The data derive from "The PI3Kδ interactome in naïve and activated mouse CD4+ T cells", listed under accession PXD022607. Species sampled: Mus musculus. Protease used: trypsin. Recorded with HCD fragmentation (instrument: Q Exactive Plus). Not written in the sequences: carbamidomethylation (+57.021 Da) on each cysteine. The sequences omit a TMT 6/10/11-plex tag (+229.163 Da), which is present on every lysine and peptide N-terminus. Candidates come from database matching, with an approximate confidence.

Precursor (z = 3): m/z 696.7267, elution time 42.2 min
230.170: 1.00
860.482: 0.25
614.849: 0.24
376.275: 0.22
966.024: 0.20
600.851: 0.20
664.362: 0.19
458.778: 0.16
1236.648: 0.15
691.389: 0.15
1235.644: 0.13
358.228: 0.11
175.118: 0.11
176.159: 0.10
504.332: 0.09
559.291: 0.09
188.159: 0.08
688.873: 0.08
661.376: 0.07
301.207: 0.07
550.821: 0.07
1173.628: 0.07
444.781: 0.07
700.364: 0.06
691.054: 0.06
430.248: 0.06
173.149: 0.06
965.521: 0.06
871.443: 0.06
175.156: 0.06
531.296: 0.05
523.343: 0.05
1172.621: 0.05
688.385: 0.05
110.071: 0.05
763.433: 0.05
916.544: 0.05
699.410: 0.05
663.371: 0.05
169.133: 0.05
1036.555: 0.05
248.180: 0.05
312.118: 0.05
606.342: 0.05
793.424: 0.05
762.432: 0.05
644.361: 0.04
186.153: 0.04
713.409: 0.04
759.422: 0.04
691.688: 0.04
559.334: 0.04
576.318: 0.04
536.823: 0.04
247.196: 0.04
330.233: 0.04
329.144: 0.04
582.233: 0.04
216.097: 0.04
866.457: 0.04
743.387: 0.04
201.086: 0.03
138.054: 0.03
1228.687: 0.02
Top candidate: AEEKPSQPVCQK
Certainty: near certain
Next best: none in contention
Intensity explained: 52%
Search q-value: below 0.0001
Protein: Transducin beta-like protein 2 (Tbl2, Q9R099)
Residues: 34-45
Species: Mus musculus
Neutral mass: 2087.158 Da
Stretches of unproven order: P5-S6
Ion assignments:
y_1 376.275
y_2 504.332
y_3 664.362
y_4 763.433
y_5 860.482
y_8 1172.621
b_1 301.207
b_2 430.248
b_3 559.291
b_4 916.544
b_4++ 458.778
b_6++ 550.821
b_7 1228.687
b_7++ 614.849
b_8++ 663.371
a_3 531.296
precursor-NH3+++ 691.054
intact tag 230.170
precursor-NH3+++ M+1 691.389
y_8 M+1 1173.628